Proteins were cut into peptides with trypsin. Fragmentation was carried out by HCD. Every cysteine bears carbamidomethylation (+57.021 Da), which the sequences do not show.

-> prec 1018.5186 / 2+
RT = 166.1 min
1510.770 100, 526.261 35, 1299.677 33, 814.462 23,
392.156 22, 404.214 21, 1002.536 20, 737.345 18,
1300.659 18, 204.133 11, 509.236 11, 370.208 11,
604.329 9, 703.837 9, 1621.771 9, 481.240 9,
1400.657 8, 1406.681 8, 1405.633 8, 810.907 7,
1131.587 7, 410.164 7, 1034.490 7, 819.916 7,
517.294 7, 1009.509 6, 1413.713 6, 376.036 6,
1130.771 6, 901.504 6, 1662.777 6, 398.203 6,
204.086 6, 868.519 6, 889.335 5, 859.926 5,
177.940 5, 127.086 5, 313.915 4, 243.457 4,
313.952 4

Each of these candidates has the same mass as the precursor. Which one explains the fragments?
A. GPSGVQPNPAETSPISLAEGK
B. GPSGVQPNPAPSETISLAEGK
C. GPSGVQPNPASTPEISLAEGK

A.

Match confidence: 0.99
Assigned peaks: a2+ at 127.086, y2+ at 204.133, a5+ at 370.208, b5+ at 398.203, y4+ at 404.214, b6-NH3+ at 509.236, y5+ at 517.294, b6+ at 526.261, y6+ at 604.329, b8+ at 737.345, y16-H2O++ at 810.907, y8+ at 814.462, y16++ at 819.916, y9+ at 901.504, y10+ at 1002.536, precursor-H2O++ at 1009.509, b11+ at 1034.490, y11+ at 1131.587, y13+ at 1299.677, y14+ at 1413.713, y15+ at 1510.770